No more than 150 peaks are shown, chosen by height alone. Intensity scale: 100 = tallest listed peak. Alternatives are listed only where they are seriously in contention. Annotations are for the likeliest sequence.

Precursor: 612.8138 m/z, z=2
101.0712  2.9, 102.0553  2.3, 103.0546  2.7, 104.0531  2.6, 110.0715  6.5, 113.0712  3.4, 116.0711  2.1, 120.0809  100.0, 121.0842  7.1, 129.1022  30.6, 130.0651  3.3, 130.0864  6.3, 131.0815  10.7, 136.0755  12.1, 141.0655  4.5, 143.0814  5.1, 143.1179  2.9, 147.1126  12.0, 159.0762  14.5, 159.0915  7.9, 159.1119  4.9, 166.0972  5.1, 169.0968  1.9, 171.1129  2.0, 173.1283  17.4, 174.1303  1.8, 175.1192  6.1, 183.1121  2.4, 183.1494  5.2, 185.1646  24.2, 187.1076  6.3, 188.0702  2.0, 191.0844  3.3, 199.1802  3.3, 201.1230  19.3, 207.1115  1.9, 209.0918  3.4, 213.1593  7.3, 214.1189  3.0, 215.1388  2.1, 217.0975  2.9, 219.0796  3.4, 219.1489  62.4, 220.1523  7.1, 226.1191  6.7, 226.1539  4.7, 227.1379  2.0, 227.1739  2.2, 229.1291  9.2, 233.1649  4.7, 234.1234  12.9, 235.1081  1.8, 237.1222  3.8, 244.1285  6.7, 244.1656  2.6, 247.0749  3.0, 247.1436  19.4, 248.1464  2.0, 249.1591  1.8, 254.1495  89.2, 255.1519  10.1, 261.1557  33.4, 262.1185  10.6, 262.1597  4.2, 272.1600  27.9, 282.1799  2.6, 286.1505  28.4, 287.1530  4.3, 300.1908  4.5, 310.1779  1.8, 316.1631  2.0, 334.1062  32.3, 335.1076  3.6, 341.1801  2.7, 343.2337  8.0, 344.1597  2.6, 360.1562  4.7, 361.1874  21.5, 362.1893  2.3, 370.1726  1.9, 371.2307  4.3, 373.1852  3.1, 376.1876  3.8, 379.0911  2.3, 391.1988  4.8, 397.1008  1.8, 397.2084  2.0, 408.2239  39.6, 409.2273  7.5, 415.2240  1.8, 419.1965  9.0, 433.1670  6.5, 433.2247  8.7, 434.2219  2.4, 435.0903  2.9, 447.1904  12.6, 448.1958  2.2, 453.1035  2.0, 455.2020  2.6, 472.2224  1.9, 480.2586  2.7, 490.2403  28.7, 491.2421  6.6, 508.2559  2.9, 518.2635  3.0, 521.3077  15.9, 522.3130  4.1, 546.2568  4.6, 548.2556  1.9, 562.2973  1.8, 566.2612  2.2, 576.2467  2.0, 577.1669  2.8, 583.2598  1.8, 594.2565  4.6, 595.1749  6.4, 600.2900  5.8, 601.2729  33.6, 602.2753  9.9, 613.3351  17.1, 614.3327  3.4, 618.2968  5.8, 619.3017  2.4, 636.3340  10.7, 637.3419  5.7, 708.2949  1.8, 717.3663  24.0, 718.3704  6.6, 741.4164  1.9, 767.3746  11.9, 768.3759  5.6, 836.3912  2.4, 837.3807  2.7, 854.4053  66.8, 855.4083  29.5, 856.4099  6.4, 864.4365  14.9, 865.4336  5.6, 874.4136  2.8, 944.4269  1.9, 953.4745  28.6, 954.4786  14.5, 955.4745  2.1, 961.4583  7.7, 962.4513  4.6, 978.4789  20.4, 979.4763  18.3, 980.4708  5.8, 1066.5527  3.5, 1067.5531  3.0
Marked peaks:
* 147.11 = y1
* 261.16 = y2
* 408.22 = y3
* 521.31 = y4
* 636.33 = y5
* 767.37 = y6
* 854.41 = y7
* 953.47 = y8
* 1066.55 = y9
* 159.08 = b2
* 272.16 = b3
* 371.23 = b4
* 129.10 = y1-H2O
* 130.09 = y1-NH3
* 244.13 = y2-NH3
* 391.20 = y3-NH3
* 836.39 = y7-H2O
* 837.38 = y7-NH3
* 419.20 = y7-NH3^2
* 141.07 = b2-H2O
* 254.15 = b3-H2O
* 131.08 = a2
* 244.17 = a3
* 343.23 = a4
* 159.11 = internal VS-CO
* 169.10 = internal VS-H2O
* 173.13 = internal SL-CO
* 183.11 = internal SL-H2O
* 185.16 = internal LV-CO
* 187.11 = internal VS
* 191.08 = internal SM-CO
* 201.12 = internal SL
* 213.16 = internal LV
* 219.08 = internal SM
* 234.12 = internal FN-CO
* 247.07 = internal MD
* 262.12 = internal FN
* 282.18 = internal SLV-H2O
* 300.19 = internal SLV
* 334.11 = internal SMD
* 360.16 = internal MDI
* 376.19 = internal DIF
* 447.19 = internal SMDI
* 104.05 = Imm-M
* 120.08 = Imm-F
* 121.08 = Imm-F+i
* 174.13 = internal SL-CO+i
* 255.15 = b3-H2O+i
* 262.16 = y2+i
* 335.11 = internal SMD+i
* 409.23 = y3+i
* 448.20 = internal SMDI+i
* 522.31 = y4+i
* 637.34 = y5+i
* 768.38 = y6+i
* 855.41 = y7+i
* 856.41 = y7+2i
* 954.48 = y8+i
* 955.47 = y8+2i
* 1067.55 = y9+i
Peptide: ASLVSMDIFNK
Estimated probability: 90%
Modifications: none
Monoisotopic mass: 1223.6220 Da
Share of listed intensity explained: 59%
Cleavages seen: 9 of 10
Organism: Drosophila melanogaster
Residues the ladder does not order: A1-S2

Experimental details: Species: Drosophila melanogaster. Cleavage enzyme: trypsin. Precursors were fragmented using HCD; instrument: Q Exactive.